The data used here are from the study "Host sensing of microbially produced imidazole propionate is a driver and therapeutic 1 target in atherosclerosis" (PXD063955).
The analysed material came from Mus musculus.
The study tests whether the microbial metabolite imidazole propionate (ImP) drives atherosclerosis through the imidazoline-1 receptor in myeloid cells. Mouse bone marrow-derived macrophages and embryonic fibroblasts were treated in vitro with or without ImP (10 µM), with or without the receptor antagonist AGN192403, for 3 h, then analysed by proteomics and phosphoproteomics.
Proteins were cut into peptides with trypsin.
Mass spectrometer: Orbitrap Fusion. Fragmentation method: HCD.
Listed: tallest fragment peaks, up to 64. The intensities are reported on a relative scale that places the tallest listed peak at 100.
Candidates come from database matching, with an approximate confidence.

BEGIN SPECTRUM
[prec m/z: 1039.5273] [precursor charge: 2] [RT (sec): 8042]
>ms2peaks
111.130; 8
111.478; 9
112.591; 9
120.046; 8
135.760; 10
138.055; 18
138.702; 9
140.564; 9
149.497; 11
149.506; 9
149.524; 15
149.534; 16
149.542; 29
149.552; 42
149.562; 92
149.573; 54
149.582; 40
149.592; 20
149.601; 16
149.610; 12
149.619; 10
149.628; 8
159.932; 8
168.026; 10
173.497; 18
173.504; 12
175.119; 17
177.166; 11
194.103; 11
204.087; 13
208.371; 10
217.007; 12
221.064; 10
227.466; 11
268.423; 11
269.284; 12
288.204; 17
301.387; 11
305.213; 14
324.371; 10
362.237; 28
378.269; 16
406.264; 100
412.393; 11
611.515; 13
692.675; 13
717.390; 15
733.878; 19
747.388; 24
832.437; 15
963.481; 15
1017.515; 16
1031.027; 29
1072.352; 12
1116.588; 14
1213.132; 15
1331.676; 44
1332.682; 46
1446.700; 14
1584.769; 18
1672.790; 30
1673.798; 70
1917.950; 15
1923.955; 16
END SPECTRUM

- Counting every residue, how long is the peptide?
  A total of 16 residues.

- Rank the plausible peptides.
  (tmtpro)-TPEDAQAVMNAQTEIR, probability 0.99

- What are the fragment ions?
  y1 +R (175.12), y2 +I (288.20), y6 (717.39), y12 (1331.68), y13 +D (1446.70), y15 +PE (1672.79), b1 +(tmtpro)-T (406.26), b4 +PED (747.39), b7 +AQA (1017.52), b8 +V (1116.59), a1 (378.27), parent-17^2 (1031.03), intact tag (305.21), y12 isotope (1332.68)

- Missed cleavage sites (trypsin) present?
  No missed cleavages.

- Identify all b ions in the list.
  b1, b4, b7 and b8.

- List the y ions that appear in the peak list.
  y1, y2, y6, y12, y13 and y15.

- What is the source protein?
  La-related protein 7 (Larp7, Q05CL8), residues 487 to 502.